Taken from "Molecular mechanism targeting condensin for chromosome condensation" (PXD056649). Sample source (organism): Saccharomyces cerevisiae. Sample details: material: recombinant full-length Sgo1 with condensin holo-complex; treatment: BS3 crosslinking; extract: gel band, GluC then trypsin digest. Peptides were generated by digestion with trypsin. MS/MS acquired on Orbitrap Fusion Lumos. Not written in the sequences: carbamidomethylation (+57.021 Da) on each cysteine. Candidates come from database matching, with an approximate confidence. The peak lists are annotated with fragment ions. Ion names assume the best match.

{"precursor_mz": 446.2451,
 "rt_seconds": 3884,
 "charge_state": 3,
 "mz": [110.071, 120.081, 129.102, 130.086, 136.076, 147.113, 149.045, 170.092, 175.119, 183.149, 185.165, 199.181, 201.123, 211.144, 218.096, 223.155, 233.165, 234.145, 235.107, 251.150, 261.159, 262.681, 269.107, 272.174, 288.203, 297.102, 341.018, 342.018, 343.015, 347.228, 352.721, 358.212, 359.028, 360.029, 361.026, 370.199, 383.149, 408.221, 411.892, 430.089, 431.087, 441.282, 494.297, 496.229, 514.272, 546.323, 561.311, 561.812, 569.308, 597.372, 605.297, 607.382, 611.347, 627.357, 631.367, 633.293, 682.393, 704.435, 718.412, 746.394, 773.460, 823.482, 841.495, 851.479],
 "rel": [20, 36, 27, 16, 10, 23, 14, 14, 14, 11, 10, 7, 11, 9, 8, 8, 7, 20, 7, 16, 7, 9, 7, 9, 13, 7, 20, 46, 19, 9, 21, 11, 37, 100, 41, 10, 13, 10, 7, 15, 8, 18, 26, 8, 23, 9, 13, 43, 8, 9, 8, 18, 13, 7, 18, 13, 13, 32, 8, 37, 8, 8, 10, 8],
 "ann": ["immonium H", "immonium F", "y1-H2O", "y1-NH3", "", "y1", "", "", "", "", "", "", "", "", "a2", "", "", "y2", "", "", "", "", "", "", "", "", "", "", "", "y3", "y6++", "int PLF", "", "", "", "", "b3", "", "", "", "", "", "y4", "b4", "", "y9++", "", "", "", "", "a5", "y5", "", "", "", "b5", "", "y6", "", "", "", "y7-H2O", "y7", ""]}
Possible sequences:
- NMHLHPLFLSK (confident)
PTMs: none | Molecular formula: C62H97N17O14S | Calculated mass: 1335.7122 Da | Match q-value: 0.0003 | From protein: 5'-3' exoribonuclease 1 (XRN1, P22147) | Location: 990-1000 | Observed mass: 1335.713 Da | Order taken from the database: N1-M2